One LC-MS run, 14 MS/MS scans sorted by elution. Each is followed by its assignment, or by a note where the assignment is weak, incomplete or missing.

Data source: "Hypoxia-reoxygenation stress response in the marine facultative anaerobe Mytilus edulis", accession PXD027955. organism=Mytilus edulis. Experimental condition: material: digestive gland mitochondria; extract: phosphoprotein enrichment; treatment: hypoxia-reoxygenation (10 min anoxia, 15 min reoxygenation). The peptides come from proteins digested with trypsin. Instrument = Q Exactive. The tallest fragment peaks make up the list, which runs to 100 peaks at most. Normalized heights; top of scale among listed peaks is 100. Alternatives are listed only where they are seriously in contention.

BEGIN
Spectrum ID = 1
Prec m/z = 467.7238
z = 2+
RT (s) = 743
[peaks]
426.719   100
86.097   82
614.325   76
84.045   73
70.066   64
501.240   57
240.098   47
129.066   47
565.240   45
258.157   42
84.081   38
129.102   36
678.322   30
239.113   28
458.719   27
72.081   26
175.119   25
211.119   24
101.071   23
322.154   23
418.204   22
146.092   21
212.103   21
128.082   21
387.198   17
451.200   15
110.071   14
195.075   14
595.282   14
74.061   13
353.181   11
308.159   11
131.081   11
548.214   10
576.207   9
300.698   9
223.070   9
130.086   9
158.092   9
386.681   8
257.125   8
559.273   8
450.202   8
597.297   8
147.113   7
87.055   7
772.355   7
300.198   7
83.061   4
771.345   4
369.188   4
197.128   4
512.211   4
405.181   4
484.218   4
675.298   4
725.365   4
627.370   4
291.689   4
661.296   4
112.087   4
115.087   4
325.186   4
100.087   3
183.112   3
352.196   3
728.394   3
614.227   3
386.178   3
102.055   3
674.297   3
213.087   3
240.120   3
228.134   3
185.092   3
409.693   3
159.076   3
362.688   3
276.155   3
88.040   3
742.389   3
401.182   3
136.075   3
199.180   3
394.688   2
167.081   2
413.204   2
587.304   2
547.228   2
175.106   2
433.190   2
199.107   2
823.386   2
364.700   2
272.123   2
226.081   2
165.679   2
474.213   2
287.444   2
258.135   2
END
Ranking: {"QQLNEM[Oxidation]R": "very likely, 95%"}
Fragment annotation: y1 = 175.119, y2 = 322.154, y3 = 451.200, y4 = 565.240, y5 = 678.322, b2 = 257.125, y1-17 = 158.092, y2-64 = 258.157, y3-64 = 387.198, y3-18 = 433.190, y4-64 = 501.240, y4-18 = 547.228, y4-17 = 548.214, y5-64 = 614.325, y5-17 = 661.296, y6-64 = 742.389, y6-18^2 = 394.688, b2-18 = 239.113, b2-17 = 240.098, b3-18 = 352.196, b3-17 = 353.181, b5-18 = 595.282, a1 = 101.071, prec-18^2 = 458.719, immonium E-18 = 84.045, immonium L/I = 86.097, immonium N = 87.055, immonium E = 102.055, immonium R-17 = 112.087

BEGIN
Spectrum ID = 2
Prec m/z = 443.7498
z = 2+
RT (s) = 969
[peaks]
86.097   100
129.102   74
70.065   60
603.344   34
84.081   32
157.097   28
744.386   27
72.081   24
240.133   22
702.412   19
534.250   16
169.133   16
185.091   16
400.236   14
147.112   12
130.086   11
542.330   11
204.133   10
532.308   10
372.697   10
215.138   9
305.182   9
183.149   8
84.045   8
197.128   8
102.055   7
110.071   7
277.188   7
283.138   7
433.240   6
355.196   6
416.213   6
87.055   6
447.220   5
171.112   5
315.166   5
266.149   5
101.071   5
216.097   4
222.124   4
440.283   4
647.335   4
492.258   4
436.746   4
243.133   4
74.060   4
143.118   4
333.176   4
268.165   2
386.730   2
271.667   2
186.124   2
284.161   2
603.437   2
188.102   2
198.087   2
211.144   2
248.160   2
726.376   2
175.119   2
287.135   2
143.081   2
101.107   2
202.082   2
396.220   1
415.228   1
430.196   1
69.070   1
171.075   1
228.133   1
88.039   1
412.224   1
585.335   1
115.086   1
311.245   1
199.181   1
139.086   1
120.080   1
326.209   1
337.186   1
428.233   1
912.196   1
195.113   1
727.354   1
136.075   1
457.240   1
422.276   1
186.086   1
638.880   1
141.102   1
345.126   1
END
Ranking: no peptide assigned

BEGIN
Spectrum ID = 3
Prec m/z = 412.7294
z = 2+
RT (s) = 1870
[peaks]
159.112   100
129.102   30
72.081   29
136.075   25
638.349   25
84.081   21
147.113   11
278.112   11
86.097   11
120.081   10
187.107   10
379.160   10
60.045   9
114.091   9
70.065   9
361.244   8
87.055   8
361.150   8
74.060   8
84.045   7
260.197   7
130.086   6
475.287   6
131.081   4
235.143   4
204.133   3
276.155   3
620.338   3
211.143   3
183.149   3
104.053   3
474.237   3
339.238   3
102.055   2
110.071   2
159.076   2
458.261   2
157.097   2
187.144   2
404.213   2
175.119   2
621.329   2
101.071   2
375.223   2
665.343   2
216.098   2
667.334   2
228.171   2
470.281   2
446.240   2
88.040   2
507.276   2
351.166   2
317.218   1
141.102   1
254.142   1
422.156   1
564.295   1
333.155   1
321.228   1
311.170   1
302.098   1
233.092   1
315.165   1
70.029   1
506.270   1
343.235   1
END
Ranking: {"SVYNTLK": "very likely, 85%", "anything else": "long shot, 15%"}
Fragment annotation: y1 = 147.113, y2 = 260.197, y3 = 361.244, y4 = 475.287, y5 = 638.349, b2 = 187.107, y1-18 = 129.102, y1-17 = 130.086, y3-18 = 343.235, y4-17 = 458.261, y5-18 = 620.338, y5-17 = 621.329, a1 = 60.045, a2 = 159.112, prec-17^2 = 404.213, int. NT = 216.098, int. YN = 278.112, int. YNT-18 = 361.150, int. YNT = 379.160, immonium V = 72.081, immonium T = 74.060, immonium K-17 = 84.081, immonium L/I = 86.097, immonium N = 87.055, immonium Y = 136.075

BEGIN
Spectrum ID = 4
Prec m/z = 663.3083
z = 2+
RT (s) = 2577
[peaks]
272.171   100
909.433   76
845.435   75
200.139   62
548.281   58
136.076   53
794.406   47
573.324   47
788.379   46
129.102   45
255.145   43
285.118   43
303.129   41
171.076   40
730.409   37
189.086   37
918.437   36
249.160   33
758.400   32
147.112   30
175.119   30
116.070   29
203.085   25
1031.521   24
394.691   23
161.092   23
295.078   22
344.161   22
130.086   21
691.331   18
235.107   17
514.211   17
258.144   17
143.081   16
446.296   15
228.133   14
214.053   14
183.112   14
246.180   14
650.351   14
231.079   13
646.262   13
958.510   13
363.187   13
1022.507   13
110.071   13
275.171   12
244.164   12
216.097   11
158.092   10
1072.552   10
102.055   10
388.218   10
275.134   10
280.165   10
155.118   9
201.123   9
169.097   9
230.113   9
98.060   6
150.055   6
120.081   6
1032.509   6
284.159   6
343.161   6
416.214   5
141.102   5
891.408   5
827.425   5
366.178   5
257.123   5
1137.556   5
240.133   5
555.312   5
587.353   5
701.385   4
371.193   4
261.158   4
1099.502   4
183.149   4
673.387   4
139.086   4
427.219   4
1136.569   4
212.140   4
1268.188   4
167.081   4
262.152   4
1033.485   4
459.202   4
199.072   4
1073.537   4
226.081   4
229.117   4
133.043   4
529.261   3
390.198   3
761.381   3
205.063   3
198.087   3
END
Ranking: no peptide assigned
A peptide near this m/z would explain some peaks: STNIDGSGM[Oxidation]SIVK (2+), giving y1 = 147.112, b2 = 189.086, y2 = 246.180, b3 = 303.129, b4 = 416.214, y4 = 446.296, y6 = 650.351, y8 = 794.406, y9 = 909.433, y11 = 1136.569

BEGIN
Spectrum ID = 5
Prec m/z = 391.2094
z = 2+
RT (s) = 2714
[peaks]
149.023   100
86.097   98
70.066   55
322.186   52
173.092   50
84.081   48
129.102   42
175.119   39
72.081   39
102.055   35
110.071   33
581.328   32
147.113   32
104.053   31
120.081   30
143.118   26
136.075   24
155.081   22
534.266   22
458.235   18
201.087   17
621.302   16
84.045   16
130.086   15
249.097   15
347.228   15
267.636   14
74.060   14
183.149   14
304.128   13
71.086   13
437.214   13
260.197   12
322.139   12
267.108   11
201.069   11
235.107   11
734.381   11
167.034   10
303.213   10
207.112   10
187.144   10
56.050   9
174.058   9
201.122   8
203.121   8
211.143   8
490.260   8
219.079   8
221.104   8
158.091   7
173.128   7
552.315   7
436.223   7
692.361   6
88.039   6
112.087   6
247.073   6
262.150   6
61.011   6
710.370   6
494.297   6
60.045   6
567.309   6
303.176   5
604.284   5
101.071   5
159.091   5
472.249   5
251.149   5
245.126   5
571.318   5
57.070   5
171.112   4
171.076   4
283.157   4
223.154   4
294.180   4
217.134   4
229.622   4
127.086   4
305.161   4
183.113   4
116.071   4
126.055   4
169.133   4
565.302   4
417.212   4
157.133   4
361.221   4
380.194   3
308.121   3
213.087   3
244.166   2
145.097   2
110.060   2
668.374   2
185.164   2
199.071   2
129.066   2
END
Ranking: {"AESFSLK": "very likely, 95%"}
Fragment annotation: y1 = 147.113, y2 = 260.197, y3 = 347.228, y4 = 494.297, y5 = 581.328, y6 = 710.370, b2 = 201.087, y1-18 = 129.102, y1-17 = 130.086, y6-18 = 692.361, a2 = 173.092, int. SFS-18 = 304.128, int. SFS = 322.139, immonium S = 60.045, immonium E-18 = 84.045, immonium K-17 = 84.081, immonium L/I = 86.097, immonium E = 102.055, immonium F = 120.081

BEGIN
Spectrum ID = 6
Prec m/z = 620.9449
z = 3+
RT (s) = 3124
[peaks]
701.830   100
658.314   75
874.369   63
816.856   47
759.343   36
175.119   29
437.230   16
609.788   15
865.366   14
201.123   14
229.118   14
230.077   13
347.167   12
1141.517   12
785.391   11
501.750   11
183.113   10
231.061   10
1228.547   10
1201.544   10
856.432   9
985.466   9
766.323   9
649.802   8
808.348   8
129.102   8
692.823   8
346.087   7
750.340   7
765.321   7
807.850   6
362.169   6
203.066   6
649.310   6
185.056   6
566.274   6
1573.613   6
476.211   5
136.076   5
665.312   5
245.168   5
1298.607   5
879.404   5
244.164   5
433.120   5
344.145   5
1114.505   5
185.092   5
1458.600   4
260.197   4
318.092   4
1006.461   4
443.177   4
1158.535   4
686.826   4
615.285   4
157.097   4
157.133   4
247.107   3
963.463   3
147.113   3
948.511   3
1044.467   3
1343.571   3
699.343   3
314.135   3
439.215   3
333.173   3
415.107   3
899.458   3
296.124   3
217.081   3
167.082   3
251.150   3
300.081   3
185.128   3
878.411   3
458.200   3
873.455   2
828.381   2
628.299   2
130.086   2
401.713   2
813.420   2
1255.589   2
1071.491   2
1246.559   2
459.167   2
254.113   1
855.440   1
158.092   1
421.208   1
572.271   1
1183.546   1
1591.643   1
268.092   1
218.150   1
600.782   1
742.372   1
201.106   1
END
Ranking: no confident match

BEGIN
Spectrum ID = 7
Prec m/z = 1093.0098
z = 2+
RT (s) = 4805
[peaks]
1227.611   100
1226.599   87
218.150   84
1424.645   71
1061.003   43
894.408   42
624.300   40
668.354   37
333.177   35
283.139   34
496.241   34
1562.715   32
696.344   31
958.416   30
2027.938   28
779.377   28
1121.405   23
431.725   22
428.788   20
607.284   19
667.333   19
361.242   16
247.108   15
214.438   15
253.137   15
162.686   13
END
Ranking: no reliable match
A peptide near this m/z would explain some peaks: GPQLYHM[Oxidation]DPSGTFIQYDAK (2+), giving y2 = 218.150, b3 = 283.139, y3 = 333.177, y4 = 496.241, y5 = 624.300, b6 = 696.344, y11 = 1226.599

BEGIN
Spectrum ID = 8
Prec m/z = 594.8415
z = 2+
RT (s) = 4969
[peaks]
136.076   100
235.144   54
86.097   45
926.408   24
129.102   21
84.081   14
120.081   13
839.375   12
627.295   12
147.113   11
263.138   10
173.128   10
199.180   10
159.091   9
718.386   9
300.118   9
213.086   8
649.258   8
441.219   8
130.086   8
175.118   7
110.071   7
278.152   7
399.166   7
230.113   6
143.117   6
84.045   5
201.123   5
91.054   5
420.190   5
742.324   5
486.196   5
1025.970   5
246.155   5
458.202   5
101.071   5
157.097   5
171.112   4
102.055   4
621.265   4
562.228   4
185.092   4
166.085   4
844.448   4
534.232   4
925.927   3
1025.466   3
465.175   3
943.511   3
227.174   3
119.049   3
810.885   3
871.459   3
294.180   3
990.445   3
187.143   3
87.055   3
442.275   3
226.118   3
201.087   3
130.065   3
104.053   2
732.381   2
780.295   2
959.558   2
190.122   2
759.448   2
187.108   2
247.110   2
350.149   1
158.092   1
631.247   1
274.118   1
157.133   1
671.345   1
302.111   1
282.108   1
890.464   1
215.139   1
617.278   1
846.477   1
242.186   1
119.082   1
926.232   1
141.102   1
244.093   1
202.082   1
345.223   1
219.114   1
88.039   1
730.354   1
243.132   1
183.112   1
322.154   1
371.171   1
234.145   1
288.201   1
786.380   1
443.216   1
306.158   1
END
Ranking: unassigned

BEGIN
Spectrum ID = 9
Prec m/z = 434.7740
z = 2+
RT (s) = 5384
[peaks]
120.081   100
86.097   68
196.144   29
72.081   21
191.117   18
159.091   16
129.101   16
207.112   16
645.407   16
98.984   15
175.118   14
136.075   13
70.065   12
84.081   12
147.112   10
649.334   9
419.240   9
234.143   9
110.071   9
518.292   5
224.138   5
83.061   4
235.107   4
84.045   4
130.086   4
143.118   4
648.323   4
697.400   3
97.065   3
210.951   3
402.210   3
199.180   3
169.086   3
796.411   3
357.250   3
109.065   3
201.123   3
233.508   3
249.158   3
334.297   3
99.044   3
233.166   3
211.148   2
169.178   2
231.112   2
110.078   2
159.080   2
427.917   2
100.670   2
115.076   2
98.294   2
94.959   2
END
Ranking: unidentified

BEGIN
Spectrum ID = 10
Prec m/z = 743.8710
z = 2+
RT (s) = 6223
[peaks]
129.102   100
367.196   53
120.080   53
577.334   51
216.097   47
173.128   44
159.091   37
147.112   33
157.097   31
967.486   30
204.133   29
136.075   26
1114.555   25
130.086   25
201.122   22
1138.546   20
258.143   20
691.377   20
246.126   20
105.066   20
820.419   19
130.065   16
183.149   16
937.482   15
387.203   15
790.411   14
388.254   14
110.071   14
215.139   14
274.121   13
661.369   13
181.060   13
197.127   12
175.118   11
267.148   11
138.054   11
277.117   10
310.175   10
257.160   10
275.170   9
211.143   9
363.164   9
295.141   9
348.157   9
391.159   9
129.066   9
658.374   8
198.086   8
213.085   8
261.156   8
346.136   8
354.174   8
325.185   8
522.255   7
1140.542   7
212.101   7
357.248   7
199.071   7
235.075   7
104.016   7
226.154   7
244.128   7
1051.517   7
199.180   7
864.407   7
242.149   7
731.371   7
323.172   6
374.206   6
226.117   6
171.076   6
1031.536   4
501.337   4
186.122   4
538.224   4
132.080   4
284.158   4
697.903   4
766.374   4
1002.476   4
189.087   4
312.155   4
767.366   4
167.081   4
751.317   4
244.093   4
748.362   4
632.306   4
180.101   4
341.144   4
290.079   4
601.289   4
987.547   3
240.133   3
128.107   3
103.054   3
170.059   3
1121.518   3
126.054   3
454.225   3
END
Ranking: unidentified

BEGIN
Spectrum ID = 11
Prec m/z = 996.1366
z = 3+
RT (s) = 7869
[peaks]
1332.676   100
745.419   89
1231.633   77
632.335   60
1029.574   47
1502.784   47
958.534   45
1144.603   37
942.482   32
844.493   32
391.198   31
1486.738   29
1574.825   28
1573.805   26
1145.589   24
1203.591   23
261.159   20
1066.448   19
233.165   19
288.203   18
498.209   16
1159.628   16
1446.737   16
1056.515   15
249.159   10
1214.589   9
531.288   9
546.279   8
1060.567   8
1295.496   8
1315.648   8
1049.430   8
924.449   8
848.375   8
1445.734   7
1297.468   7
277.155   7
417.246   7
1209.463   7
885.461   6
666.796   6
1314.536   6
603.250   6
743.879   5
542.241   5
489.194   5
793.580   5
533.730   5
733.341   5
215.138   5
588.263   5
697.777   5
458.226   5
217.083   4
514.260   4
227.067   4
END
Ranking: no confident match
A peptide near this m/z would explain some peaks: IYNLNDDM[Oxidation]AC[Carbamidomethyl]SVAGITSDANVLTNELR (3+), giving b2 = 277.155, y2 = 288.203, b3 = 391.198, y3 = 417.246, y4 = 531.288, y5 = 632.335, y6 = 745.419, y7 = 844.493, b7 = 848.375, y8 = 958.534, y9 = 1029.574, b9 = 1066.448, y10 = 1144.603, y11 = 1231.633, y12 = 1332.676, y14 = 1502.784

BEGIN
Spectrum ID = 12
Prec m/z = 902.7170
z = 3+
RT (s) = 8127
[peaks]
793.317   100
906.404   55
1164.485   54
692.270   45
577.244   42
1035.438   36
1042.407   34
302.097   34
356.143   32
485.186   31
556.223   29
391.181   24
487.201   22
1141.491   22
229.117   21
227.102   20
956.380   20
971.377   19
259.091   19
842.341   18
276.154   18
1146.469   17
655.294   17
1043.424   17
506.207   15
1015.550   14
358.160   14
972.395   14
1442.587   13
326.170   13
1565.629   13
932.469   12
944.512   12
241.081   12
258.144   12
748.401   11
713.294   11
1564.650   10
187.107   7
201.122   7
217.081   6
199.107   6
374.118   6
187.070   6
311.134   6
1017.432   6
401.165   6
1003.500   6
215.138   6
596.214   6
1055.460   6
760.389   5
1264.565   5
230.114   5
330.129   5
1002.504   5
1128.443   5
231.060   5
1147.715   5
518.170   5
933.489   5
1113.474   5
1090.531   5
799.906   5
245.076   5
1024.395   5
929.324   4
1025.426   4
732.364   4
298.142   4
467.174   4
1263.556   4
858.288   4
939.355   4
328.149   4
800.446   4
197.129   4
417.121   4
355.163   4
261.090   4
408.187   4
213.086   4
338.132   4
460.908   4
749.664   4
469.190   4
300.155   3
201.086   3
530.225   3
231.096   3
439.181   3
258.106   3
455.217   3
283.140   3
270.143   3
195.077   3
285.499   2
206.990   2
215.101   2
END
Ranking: unassigned

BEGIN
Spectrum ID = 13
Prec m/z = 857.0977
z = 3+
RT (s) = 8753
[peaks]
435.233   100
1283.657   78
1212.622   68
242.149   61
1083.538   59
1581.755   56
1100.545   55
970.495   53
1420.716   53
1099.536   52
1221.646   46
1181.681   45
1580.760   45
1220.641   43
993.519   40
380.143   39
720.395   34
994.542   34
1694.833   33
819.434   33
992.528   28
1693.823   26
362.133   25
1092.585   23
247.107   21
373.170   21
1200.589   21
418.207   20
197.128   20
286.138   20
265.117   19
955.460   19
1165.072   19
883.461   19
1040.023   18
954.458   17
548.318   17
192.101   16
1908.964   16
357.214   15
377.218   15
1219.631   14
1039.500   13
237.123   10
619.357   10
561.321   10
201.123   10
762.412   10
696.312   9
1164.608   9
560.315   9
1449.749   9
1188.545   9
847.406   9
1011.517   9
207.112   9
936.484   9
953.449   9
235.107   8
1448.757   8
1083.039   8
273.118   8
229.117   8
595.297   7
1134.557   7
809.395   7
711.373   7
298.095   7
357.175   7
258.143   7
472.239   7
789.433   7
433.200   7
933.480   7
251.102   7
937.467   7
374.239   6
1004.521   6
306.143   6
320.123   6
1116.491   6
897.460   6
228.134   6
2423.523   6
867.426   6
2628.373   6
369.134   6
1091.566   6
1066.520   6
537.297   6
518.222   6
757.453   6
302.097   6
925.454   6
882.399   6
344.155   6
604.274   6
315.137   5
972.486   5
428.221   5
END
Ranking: unknown
A peptide near this m/z would explain some peaks: SGQALGLVVGGALEALEANPGQYNLK (3+), giving b3 = 273.118, b4 = 344.155, y3 = 374.239, y7 = 819.434, y8 = 933.480, y9 = 1004.521

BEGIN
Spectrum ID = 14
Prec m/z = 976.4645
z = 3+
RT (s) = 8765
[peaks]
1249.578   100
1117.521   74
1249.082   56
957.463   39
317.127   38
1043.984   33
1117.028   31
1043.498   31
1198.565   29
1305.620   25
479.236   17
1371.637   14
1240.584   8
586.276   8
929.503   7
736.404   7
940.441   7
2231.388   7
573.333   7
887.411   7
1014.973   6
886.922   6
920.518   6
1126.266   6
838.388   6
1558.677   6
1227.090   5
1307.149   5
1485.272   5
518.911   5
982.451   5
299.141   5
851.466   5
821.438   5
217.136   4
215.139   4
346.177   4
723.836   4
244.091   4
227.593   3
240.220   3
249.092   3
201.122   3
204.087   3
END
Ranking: no reliable match